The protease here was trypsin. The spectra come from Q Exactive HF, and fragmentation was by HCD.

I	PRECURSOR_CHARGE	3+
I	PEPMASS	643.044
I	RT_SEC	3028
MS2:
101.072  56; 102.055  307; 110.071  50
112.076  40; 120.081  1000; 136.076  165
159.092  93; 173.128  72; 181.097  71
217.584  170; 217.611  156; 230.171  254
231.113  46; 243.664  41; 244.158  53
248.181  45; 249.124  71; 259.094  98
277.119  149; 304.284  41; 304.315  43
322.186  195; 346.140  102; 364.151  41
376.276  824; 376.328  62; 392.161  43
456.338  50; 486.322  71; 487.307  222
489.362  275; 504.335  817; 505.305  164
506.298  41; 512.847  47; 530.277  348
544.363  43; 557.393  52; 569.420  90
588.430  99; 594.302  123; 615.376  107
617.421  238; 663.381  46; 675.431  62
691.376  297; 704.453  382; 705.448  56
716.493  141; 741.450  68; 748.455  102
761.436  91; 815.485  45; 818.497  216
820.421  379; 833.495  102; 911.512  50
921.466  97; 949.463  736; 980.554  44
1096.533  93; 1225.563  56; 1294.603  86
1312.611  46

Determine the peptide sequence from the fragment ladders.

For precursor m/z 643.044 and charge 3+: neutral mass 1926.110 Da.

y fragments, read from the C-terminus, starting with one water and one proton (19.018):
y1 376.276: +357.258 = K(+229.16)
y2 489.362: +113.086 = L/I
y3 588.430: +99.068 = V
y4 748.455: +160.025 = C(+57.02)
y5 911.512: +163.057 = Y
Difference between MH+ and the last y ion: 1015.61 = a gap (residues unknown)

b-ion series, N-terminus onward, starting at 1.007 (a proton):
b2 456.338: +455.331 = possibly L/I + L/I, after taking off the terminal +229.16
b3 557.393: +101.055 = T
b4 704.453: +147.060 = F
b5 818.497: +114.044 = N

Given the precursor mass, the b ion at 818.497 and the y ion at 911.512 break bonds that are 198.12 apart: possibly P + T (order not shown)

From these steps alone: [455.331]TFN[198.12]YC[Carbamidomethyl]VLK[TMT6plex]. Leu and Ile weigh the same, so both are written L.

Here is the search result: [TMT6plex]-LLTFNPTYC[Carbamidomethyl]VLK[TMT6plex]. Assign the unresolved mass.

455.331: [TMT6plex]-LL, 455.331 by calculation
198.12: PT, 198.100 by calculation
Its calculated mass is 1926.105 Da, and the precursor gives 1926.110.

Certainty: 0.99
Explained peaks:
| m/z | ion |
|---|---|
| 120.081 | immonium F |
| 136.076 | immonium Y |
| 230.171 | cleaved tag |
| 376.276 | y1 |
| 456.338 | b2 |
| 489.362 | y2 |
| 557.393 | b3 |
| 588.430 | y3 |
| 704.453 | b4 |
| 748.455 | y4 |
| 818.497 | b5 |
| 911.512 | y5 |
Likely co-fragmented peptide: [TMT6plex]-AGFWEEFESLQK[TMT6plex] (3+), giving y2 504.335, y3 617.421, b4 691.376, b5 820.421, y5 833.495, b6 949.463, b7 1096.533, b9 1312.611